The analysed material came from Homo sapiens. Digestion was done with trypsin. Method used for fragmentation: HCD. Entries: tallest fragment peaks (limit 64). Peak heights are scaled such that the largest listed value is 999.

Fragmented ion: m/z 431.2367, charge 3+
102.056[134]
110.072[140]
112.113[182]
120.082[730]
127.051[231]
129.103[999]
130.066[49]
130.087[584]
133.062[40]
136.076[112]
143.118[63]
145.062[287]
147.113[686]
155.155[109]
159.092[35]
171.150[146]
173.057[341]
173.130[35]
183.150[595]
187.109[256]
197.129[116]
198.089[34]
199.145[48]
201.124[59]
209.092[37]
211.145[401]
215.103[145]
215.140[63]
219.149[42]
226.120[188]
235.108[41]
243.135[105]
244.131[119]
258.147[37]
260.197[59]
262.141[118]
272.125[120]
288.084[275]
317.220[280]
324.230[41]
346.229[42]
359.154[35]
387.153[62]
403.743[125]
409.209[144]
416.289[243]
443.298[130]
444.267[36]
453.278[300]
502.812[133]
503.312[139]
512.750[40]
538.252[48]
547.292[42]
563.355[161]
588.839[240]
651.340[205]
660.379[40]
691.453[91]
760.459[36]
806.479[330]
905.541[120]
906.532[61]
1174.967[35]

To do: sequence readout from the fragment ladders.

The neutral mass is 1290.688 Da for the 3+ precursor at m/z 431.2367.

Reading from the C-terminal end, the y series starts at water plus a proton (19.018):
y1 147.113: +128.095 = K
y2 260.197: +113.084 = L/I
y3 317.220: +57.023 = G
y4 416.289: +99.069 = V
y5 563.355: +147.066 = F
y6 691.453: +128.098 = K
y7 806.479: +115.026 = D
y8 905.541: +99.062 = V
From the last y ion up to MH+: 386.15 = an unread stretch

Beginning at a proton (1.007), read the b ions from the N-terminus:
b2 173.057: +172.050 = possibly D + G
b3 288.084: +115.027 = D
b4 387.153: +99.069 = V

Sequence with mass gaps: [172.050 Da]DVVDKFVGLK. Any L could be I.

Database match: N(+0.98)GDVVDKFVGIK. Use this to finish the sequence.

The gap of 172.050 is N(+0.98)G, calculated 172.048.
The whole peptide comes to 1290.682 Da, against 1290.688 measured.

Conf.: very high
Assigned peaks:
120.082	imm. F
129.103	y1-H2O
130.087	y1-NH3
145.062	a2
147.113	y1
171.150	VV-CO internal
173.057	b2
187.109	DV-CO internal
199.145	VV internal
215.103	DV internal
244.131	DK internal
260.197	y2
272.125	GDV internal
288.084	b3
317.220	y3
346.229	y6++
387.153	b4
403.743	y7++
416.289	y4
444.267	y8-H2O++
453.278	y8++
502.812	y9++
503.312	y9++ M+1
563.355	y5
588.839	y11++
691.453	y6
806.479	y7
905.541	y8